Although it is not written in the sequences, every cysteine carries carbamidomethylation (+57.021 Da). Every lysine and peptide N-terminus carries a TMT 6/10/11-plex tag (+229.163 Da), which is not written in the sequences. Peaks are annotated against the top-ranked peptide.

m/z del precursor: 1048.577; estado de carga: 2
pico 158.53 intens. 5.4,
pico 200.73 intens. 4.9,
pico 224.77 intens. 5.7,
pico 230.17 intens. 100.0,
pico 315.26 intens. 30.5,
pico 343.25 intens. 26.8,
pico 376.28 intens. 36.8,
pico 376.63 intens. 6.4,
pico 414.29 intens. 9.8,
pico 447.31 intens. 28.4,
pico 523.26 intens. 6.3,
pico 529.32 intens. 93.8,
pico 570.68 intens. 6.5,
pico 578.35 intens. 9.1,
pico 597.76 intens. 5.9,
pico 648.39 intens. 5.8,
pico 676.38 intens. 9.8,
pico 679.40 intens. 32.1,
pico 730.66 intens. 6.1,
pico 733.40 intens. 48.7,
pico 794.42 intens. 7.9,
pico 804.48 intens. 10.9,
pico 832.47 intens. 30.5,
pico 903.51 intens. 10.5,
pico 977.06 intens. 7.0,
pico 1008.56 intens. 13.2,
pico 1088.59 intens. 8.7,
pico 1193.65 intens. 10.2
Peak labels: 376.28 is y1 +K | 447.31 is y2 +A | 578.35 is y3 +M | 679.40 is y4 +T | 794.42 is y5 +D | 1008.56 is y7 +LT | 1193.65 is y9 +GQ | 343.25 is b1 +L | 414.29 is b2 +A | 529.32 is b3 +D | 676.38 is b4 +F | 733.40 is b5 +G | 832.47 is b6 +V | 903.51 is b7 +A | 1088.59 is b9 +GQ | 315.26 is a1 | 648.39 is a4 | 804.48 is a6 | 230.17 is cleaved tag
Peptide matches:
1. LADFGVAGQLTDTMAK	almost certain
Modifications: only the fixed ones; Chemical formula: C87[13C]8H156N20[15N]2O28S; Matched intensity: 91%; Backbone bonds with an ion: 13 of 15; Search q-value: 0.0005

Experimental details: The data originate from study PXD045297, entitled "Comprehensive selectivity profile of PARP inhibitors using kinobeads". Species sampled: Homo sapiens. Recorded for this sample: material: lysate mix of HEK293, K-562, HepG2 cells and placenta; method: kinobeads pull-down, TMT labelled. For digestion, trypsin was used.